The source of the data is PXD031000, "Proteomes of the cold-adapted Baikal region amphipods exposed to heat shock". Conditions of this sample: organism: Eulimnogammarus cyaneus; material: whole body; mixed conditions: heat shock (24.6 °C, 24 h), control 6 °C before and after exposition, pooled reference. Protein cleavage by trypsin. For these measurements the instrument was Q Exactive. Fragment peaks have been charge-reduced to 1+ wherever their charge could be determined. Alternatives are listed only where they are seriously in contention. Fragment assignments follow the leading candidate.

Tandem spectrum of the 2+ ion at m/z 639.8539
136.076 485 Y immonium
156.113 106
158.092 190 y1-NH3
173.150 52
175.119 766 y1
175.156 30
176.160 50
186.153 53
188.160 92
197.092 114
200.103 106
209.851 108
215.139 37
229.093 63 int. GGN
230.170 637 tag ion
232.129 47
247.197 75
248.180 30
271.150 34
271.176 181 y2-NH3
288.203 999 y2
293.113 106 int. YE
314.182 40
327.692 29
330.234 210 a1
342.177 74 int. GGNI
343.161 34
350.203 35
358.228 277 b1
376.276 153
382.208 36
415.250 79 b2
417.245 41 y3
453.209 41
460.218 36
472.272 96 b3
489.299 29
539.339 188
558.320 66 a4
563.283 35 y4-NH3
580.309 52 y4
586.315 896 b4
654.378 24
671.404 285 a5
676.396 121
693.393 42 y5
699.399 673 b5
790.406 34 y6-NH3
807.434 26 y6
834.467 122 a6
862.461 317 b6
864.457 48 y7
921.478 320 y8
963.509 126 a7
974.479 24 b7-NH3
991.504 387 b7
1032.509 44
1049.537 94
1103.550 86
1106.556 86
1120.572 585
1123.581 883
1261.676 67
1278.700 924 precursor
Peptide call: (tmt)-QGGNIYEIR
Match probability: 99%
Mods: a TMT 6/10/11-plex tag on the N-terminus
Chemical formula: C53[13C]4H92N15[15N]O17
Error: +0.1 ppm
Matched intensity: 71%
Residues the ladder does not order: none